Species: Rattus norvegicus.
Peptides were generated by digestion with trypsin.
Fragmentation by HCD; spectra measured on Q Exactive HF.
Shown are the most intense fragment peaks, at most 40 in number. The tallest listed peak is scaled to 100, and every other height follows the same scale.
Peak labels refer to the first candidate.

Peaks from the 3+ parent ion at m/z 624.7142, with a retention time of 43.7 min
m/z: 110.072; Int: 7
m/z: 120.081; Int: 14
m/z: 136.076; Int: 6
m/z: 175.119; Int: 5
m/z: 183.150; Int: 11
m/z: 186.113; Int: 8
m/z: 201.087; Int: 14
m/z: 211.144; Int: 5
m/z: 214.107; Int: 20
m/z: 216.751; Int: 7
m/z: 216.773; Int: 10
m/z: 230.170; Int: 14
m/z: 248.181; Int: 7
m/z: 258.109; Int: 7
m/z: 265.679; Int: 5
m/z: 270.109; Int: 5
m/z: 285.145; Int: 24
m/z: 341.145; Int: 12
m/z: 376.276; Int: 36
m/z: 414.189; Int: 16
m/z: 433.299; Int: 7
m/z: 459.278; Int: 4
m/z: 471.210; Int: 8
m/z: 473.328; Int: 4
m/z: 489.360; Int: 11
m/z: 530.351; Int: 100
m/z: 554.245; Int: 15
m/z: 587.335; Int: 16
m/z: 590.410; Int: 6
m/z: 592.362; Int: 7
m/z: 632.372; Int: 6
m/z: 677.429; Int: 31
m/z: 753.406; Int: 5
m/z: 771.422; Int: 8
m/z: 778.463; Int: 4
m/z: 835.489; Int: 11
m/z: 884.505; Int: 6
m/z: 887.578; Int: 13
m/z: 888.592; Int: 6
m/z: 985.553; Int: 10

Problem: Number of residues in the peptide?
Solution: Its length is 13 residues.

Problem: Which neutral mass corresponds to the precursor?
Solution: 1871.121 Da = 3 × (m/z − 1.00728).

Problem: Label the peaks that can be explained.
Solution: whole tag at 230.170 | y1 at 376.276 | b2 at 459.278 | y2 at 489.360 | b3 at 587.335 | y3 at 590.410 | b5-H2O at 753.406 | b5 at 771.422 | b6 at 884.505 | y6 at 887.578 | b7 at 985.553

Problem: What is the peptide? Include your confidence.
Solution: (tmt)-TQQPSLTPLSTIK(tmt)
Match confidence: confident

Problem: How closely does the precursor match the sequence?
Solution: We calculate m/z 624.7117, so the error is +4.0 ppm.

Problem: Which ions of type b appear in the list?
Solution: b2, b3, b5, b6 and b7.

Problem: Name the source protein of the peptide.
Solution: Early growth response protein 1 (Egr1, P08154), residues 254 to 266.

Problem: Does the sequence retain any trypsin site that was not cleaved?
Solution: Missed sites: 0.